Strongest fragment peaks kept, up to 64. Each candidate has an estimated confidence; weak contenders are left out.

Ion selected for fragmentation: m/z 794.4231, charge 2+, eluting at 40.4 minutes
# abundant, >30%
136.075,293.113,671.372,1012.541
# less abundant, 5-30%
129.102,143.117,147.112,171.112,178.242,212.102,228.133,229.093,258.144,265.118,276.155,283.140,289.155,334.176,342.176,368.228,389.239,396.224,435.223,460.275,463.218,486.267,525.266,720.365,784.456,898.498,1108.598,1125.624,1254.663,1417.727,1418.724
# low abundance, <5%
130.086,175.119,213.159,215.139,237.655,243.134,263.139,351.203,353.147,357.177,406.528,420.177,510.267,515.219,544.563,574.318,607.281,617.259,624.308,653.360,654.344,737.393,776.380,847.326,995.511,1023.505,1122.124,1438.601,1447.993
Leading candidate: AVYEINNLPNAIEK
Probability: 99%
Mods: none
Elemental formula: C71H114N18O23
Calculated monoisotopic mass: 1586.8304 Da
Intensity explained: 84%
Cleavages seen: 12 of 13
Fragment matches:
- 147.112: y1
- 276.155: y2
- 389.239: y3
- 460.275: y4
- 574.318: y5
- 671.372: y6
- 784.456: y7
- 898.498: y8
- 1012.541: y9
- 1125.624: y10
- 1254.663: y11
- 1417.727: y12
- 171.112: b2
- 334.176: b3
- 463.218: b4
- 129.102: y1-H2O
- 130.086: y1-NH3
- 258.144: y2-H2O
- 653.360: y6-H2O
- 654.344: y6-NH3
- 995.511: y9-NH3
- 1108.598: y10-NH3
- 143.117: a2
- 435.223: a4
- 212.102: internal-PN
- 215.139: internal-EI-CO
- 228.133: internal-IN
- 229.093: internal-NN
- 243.134: internal-EI
- 263.139: internal-VY
- 265.118: internal-YE-CO
- 283.140: internal-PNA
- 293.113: internal-YE
- 342.176: internal-INN
- 357.177: internal-EIN
- 396.224: internal-LPNA
- 525.266: internal-PNAIE
- 136.075: imm Y
- 1418.724: y12 13C

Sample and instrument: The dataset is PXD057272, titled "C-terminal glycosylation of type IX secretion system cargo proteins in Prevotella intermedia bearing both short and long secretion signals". The biological source of the sample is Prevotella intermedia ATCC 25611 = DSM 20706. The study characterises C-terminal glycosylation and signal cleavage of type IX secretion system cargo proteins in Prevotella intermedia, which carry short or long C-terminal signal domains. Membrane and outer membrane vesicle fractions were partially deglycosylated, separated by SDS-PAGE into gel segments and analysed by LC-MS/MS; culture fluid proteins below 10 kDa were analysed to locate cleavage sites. Sample conditions: strain: ATCC 25611; medium: brain-heart infusion and tryptic soy broth with hemin, vitamin K and cysteine; time: 24 h growth. Proteins were cut into peptides with trypsin. Spectrometer: Orbitrap Fusion Lumos.